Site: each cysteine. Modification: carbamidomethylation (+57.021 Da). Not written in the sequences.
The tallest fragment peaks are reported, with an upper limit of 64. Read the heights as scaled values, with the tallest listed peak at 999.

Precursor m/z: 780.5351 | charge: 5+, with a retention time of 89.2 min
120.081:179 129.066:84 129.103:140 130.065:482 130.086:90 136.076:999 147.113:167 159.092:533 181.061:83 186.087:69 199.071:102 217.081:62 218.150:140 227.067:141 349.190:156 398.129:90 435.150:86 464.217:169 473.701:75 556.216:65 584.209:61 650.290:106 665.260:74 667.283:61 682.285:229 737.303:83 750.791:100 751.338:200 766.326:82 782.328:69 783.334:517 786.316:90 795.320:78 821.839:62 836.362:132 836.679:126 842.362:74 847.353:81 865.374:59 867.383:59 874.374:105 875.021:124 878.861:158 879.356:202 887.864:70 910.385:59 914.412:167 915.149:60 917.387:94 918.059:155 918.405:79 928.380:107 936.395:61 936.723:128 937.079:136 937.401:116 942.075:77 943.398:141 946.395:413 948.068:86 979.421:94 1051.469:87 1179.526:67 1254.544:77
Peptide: EDGGGWWYNRCHAANPNGRYYWGGQYTW(+31.99)DMAK - tentative, 40%
Observed mass: 3897.639 Da
Fragment ions:
y1: 147.113
y2: 218.150
y3: 349.190
y4: 464.217
y5: 682.285
y6: 783.334
y7: 946.395
y7(2+): 473.701
b13(2+): 795.320
b15(2+): 887.864
b16(2+): 936.395
b21(3+): 842.362
y1-18: 129.103
y1-17: 130.086
y5-17: 665.260
y7-18: 928.380
b2-18: 227.067
b5-18: 398.129
b6-18: 584.209
b12-18(2+): 750.791
b13-18(2+): 786.316
b14-18(2+): 821.839
b15-18(2+): 878.861
b15-17(2+): 879.356
a2: 217.081
int. AN: 186.087
int. TW(+31.99)D: 435.150
immonium Y: 136.076
immonium W: 159.092

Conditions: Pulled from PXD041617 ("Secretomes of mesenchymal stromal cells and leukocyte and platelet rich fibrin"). Organism: Homo sapiens. The study compares the secreted proteome of human bone marrow mesenchymal stromal cells with that of leukocyte- and platelet-rich fibrin, an established growth-factor therapy, in the context of wound healing and regeneration. Conditioned media from three donors per group were analysed by label-free quantitative proteomics, with an additional pooled sample per group. The sample: material: L-PRF conditioned medium; extract: conditioned medium, 3 kDa ultrafiltration. The proteins underwent trypsin digestion. Peptides were fragmented with HCD and the spectra were recorded on LTQ Orbitrap Elite.